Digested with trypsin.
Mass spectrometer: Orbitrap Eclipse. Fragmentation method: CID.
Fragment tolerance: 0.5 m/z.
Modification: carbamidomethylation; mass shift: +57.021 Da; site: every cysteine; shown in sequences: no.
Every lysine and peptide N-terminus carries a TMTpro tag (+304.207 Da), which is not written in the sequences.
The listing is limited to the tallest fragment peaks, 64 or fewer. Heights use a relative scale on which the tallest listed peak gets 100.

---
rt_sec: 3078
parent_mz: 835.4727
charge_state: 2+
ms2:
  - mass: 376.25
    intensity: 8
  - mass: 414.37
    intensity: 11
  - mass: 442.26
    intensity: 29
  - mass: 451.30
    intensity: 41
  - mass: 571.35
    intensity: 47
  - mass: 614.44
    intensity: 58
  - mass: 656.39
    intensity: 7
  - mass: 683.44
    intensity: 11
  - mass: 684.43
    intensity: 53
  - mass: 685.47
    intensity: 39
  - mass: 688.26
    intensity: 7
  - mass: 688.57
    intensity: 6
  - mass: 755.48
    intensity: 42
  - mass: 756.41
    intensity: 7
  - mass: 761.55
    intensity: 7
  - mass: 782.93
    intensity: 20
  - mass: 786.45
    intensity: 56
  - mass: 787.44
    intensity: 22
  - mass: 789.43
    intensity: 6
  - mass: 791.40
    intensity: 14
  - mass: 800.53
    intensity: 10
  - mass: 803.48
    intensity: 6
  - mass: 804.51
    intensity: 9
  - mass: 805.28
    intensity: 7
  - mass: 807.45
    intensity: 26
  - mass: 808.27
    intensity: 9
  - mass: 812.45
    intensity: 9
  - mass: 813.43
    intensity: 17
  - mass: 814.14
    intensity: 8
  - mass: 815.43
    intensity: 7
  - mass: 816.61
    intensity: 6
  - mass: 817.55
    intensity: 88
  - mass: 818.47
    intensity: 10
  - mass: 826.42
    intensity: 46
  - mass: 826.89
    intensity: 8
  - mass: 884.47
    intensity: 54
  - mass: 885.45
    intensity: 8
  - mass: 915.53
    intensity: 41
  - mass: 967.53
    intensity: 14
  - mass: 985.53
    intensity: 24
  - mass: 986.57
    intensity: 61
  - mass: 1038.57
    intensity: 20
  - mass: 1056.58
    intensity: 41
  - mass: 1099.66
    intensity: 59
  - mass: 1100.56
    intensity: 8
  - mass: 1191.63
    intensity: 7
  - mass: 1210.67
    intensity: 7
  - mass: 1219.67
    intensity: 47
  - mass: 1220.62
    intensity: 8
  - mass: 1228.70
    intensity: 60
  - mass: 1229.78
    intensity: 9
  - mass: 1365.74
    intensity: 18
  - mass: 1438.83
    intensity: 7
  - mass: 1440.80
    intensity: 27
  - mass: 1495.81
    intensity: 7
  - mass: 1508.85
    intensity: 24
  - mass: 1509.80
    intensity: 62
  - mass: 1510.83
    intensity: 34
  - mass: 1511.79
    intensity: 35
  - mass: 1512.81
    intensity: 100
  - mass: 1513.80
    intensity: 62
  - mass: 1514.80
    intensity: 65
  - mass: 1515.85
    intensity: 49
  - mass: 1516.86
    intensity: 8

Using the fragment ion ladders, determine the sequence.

Since the precursor at m/z 835.4727 has charge 2+, its neutral mass is 1668.931 Da.

y ladder from the C-terminus, baseline water + proton = 19.018:
y1 451.30: +432.28 = K(+304.21)
y2 614.44: +163.14 = Y
y3 685.47: +71.03 = A
y4 786.45: +100.98 = T
y5 915.53: +129.08 = E
y6 986.57: +71.04 = A
y7 1099.66: +113.09 = L/I
y8 1228.70: +129.04 = E
Step from the last y ion to MH+: 441.24 = H with the terminal +304.21

b ladder from the N-terminus, baseline proton = 1.007:
b1 442.26: +441.25 = H with the terminal +304.21
b2 571.35: +129.09 = E
b3 684.43: +113.08 = L/I
b4 755.48: +71.05 = A
b5 884.47: +128.99 = E
b6 985.53: +101.06 = T
b7 1056.58: +71.05 = A
b8 1219.67: +163.09 = Y
What is left from the last b ion to MH+ less water: 432.26 = K(+304.21)

The assignment is HELAETAYK, and calculation gives its mass as 1668.933 Da. The masses do not tell L from I, so that choice is not read from the ladders.

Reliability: firm
Fragment assignments: 451.30 = y1, 614.44 = y2, 685.47 = y3, 786.45 = y4, 915.53 = y5, 986.57 = y6, 1099.66 = y7, 1228.70 = y8, 442.26 = b1, 571.35 = b2, 684.43 = b3, 755.48 = b4, 884.47 = b5, 985.53 = b6, 1056.58 = b7, 1219.67 = b8, 1210.67 = y8-H2O, 967.53 = b6-H2O, 1038.57 = b7-H2O, 414.37 = a1, 656.39 = a3, 1191.63 = a8, 826.42 = precursor-H2O(2+), 756.41 = b4 isotope, 787.44 = y4 isotope, 885.45 = b5 isotope, 1100.56 = y7 isotope, 1220.62 = b8 isotope, 1229.78 = y8 isotope